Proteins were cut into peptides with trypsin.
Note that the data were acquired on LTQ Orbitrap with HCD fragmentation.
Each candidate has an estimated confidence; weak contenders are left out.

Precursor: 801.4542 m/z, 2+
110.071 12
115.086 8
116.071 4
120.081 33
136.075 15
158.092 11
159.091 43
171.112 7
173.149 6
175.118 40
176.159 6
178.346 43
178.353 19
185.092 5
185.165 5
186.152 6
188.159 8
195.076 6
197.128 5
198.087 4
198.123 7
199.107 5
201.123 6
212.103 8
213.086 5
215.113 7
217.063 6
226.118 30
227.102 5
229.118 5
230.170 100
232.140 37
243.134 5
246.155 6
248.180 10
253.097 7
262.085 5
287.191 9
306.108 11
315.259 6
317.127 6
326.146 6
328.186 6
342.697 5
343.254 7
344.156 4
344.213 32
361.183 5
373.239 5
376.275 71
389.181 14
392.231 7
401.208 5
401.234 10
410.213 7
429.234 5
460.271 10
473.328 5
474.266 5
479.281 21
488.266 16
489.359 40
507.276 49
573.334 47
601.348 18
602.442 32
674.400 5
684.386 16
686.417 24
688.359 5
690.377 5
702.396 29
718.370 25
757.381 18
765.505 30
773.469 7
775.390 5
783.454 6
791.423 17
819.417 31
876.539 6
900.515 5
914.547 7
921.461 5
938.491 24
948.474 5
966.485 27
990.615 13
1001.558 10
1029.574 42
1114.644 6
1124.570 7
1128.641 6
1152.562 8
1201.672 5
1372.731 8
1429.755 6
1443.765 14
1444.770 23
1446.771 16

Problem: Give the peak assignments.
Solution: 175.118 [y1+], 232.140 [y2+], 361.183 [y3+], 474.266 [y4+], 573.334 [y5+], 688.359 [y6+], 900.515 [y8+], 1001.558 [y9+], 1114.644 [y10+], 1201.672 [y11+], 287.191 [b1+], 401.234 [b2+], 488.266 [b3+], 601.348 [b4+], 702.396 [b5+], 914.547 [b7+], 1029.574 [b8+], 1128.641 [b9+], 158.092 [y1-NH3+], 215.113 [y2-NH3+], 344.156 [y3-NH3+], 684.386 [b5-H2O+], 783.454 [b6-H2O+], 373.239 [a2+], 460.271 [a3+], 674.400 [a5+], 328.186 [VLD internal], 429.234 [TVLD internal], 230.170 [cleaved tag]

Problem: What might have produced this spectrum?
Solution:
1. (+229.16)-GNSLTVLDVLEGR, almost certain, 99%

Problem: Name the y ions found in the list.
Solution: y1, y2, y3, y4, y5, y6, y8, y9, y10 and y11.

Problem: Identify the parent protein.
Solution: von Willebrand factor A domain-containing protein 8 (VWA8, A3KMH1, Homo sapiens), residues 1247 to 1259.